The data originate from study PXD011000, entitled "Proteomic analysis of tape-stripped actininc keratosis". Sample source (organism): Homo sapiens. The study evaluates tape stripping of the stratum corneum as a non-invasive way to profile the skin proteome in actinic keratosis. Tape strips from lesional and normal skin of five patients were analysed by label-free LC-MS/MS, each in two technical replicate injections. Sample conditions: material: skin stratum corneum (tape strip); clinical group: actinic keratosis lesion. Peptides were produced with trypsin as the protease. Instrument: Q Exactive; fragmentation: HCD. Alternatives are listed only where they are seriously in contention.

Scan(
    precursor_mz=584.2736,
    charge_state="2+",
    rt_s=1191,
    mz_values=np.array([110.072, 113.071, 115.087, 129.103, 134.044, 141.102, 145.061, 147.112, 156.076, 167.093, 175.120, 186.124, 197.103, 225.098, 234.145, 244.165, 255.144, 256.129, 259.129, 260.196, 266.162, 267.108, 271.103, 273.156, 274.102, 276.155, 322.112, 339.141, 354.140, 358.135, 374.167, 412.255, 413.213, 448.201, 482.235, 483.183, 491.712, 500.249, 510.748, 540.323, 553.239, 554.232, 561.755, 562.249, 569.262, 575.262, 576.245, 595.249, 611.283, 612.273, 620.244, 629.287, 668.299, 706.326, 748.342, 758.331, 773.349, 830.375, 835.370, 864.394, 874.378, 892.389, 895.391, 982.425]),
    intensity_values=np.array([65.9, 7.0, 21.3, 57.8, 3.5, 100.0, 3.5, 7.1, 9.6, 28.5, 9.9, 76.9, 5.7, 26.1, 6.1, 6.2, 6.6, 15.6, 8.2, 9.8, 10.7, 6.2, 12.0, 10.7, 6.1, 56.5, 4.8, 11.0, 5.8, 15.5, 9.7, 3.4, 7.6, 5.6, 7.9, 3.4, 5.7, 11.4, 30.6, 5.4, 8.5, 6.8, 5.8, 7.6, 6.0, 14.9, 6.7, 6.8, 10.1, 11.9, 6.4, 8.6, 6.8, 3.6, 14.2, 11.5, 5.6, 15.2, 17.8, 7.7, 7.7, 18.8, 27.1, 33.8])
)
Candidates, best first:
#1 (cam)-KSHEESHKE - 85%
#2 K(cam)SHEESHKE - 5%
The site of the modification is ambiguous.
Explained intensity: 53%
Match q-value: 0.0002
Protein: Protein S100-A8 (S100A8, P05109)
Order not fixed by the main ion series: none
Assigned peaks, taking the likeliest candidate: b1 at 186.12 | immonium H at 110.07 | y2 at 276.16 | y8 at 982.43 | b8++ at 510.75 | y7 at 895.39 | int(SH) at 225.10 | b7 at 892.39 | b2-NH3 at 256.13 | parent-H2O++ at 575.26 | y6 at 758.33 | y4 at 500.25 | b2 at 273.16 | int(HK) at 266.16 | y5-H2O at 611.28 | y5 at 629.29 | y2-NH3 at 259.13 | y4-H2O at 482.24 | b7-H2O at 874.38 | a7 at 864.39 | y3 at 413.21 | b5 at 668.30 | b2-H2O at 255.14 | int(HE) at 267.11 | int(SHE) at 354.14 | int(SH-CO) at 197.10 | y8++ at 491.71 | y7++ at 448.20 | int(SHEE) at 483.18